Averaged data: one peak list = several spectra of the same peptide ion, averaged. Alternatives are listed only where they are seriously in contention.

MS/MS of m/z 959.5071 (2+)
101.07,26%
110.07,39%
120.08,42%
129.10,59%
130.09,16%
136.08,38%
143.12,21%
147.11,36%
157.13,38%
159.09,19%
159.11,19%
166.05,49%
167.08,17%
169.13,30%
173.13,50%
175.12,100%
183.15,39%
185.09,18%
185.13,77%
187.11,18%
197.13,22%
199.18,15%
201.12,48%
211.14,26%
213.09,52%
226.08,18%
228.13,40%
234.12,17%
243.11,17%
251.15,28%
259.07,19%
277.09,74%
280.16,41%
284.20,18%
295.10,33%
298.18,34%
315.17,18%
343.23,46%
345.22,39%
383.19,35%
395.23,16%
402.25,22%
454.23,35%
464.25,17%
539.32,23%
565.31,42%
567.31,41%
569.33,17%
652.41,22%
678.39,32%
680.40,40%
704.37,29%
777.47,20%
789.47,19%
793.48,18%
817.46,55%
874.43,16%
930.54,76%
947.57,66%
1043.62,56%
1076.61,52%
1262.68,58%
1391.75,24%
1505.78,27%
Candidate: LAVQ[Deamidated]NEWEGLVIYGAVR (98%)
Monoisotopic mass: 1916.9996 Da
Bond coverage: 12 of 16
Protein: Regulator of ribonuclease activity A (rraA, P0A8R0)
Protein positions: 81-97
Ion assignments:
101.07,26% "?"
110.07,39% "?"
120.08,42% "?"
129.10,59% "?"
130.09,16% "?"
136.08,38% "Y immonium"
143.12,21% "?"
147.11,36% "?"
157.13,38% "a2"
159.09,19% "W immonium"
159.11,19% "?"
166.05,49% "?"
167.08,17% "?"
169.13,30% "?"
173.13,50% "?"
175.12,100% "y1"
183.15,39% "?"
185.09,18% "?"
185.13,77% "b2"
187.11,18% "?"
197.13,22% "?"
199.18,15% "?"
201.12,48% "?"
211.14,26% "?"
213.09,52% "?"
226.08,18% "?"
228.13,40% "internal GAV"
234.12,17% "?"
243.11,17% "?"
251.15,28% "?"
259.07,19% "?"
277.09,74% "?"
280.16,41% "?"
284.20,18% "b3"
295.10,33% "?"
298.18,34% "?"
315.17,18% "?"
343.23,46% "?"
345.22,39% "y3"
383.19,35% "?"
395.23,16% "b4-H2O"
402.25,22% "y4"
454.23,35% "?"
464.25,17% "?"
539.32,23% "?"
565.31,42% "y5"
567.31,41% "?"
569.33,17% "?"
652.41,22% "?"
678.39,32% "y6"
680.40,40% "?"
704.37,29% "?"
777.47,20% "y7"
789.47,19% "?"
793.48,18% "?"
817.46,55% "?"
874.43,16% "?"
930.54,76% "y9-NH3"
947.57,66% "y9"
1043.62,56% "?"
1076.61,52% "y10"
1262.68,58% "y11"
1391.75,24% "?"
1505.78,27% "y13"

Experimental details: The material is from Escherichia coli. Fragmented by HCD.